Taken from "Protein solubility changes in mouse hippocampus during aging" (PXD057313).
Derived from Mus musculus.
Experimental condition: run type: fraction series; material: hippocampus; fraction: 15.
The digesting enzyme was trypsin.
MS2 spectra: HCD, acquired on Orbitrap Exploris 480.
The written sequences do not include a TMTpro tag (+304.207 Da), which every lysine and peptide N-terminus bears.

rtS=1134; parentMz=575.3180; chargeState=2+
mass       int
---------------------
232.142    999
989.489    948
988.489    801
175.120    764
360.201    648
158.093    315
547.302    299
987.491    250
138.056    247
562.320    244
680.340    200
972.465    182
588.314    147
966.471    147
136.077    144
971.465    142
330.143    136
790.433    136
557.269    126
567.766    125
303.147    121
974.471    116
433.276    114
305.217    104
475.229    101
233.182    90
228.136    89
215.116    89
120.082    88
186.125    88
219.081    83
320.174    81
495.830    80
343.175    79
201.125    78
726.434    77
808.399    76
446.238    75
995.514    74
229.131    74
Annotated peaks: 175.120 [y_1 +R], 360.201 [y_3 +NA], 475.229 [y_4 +D], 588.314 [y_5 +I], 433.276 [b_1 +Q], 562.320 [b_2 +E], 790.433 [b_4 +ID], 158.093 [y_1-NH3], 229.131 [y_2-NH3], 343.175 [y_3-NH3], 305.217 [tag ion]
Ranking:
1) QEIDNAR | 99%
Mass error: +9.0 ppm
Intensity explained: 31%
From protein: Homer protein homolog 1 (Homer1, Q9Z2Y3)
Measured neutral mass: 1148.621 Da
Order not fixed by the main ion series: N5-A6